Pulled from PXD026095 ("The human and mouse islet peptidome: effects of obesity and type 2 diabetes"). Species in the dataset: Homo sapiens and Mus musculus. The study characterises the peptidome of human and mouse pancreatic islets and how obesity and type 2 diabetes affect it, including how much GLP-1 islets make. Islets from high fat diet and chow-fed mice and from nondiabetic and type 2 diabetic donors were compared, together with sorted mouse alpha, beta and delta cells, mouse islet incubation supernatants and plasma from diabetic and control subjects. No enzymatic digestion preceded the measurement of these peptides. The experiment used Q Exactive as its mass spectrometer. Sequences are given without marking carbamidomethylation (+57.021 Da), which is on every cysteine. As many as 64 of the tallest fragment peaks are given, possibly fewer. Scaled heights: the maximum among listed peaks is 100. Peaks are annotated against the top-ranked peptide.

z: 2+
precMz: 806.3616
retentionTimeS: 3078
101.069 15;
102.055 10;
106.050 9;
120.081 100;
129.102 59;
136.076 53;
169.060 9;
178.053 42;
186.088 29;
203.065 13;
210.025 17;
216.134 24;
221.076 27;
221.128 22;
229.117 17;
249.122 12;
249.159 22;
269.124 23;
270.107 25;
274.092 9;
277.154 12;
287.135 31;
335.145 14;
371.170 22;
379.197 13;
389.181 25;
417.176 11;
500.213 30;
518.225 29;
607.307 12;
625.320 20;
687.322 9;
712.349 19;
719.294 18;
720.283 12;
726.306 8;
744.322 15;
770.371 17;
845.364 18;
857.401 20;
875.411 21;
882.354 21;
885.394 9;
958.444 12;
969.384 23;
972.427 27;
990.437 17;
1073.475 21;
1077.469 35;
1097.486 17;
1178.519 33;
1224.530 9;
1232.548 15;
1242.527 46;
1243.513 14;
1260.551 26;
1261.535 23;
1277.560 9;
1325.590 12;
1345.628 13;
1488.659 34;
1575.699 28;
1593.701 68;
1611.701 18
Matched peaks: y1 106.050, y2 221.076, y5 625.320, y6 712.349, y7 875.411, y8 990.437, y9 1077.469, y10 1178.519, y11 1325.590, b2 186.088, b3 287.135, y2-H2O 203.065, y5-H2O 607.307, y7-H2O 857.401, y8-H2O 972.427, b2-NH3 169.060, b3-H2O 269.124, b3-NH3 270.107, b4-NH3 417.176, b5-NH3 518.225, b7-H2O 719.294, b7-NH3 720.283, b8-H2O 882.354, b9-H2O 969.384, b10-H2O 1097.486, b11-H2O 1260.551, b11-NH3 1261.535, b12-H2O^2+ 687.322, b13-H2O 1488.659, a1 101.069, prec 1611.701, internal SK 216.134, internal TF-CO 221.128, internal LD 229.117, internal TF 249.122, internal YL-CO 249.159, internal YL 277.154, internal YSK 379.197, imm(F) 120.081, imm(Y) 136.076
Candidate sequences:
1. QGTFTSDYSKYLDS (prob. 99%)
Molecular formula: C71H102N16O27
Calculated mass: 1610.7100 Da
Cleavages seen: 10 of 13
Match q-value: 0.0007
Order not shown by the fragments: Q1-G2, K10-L12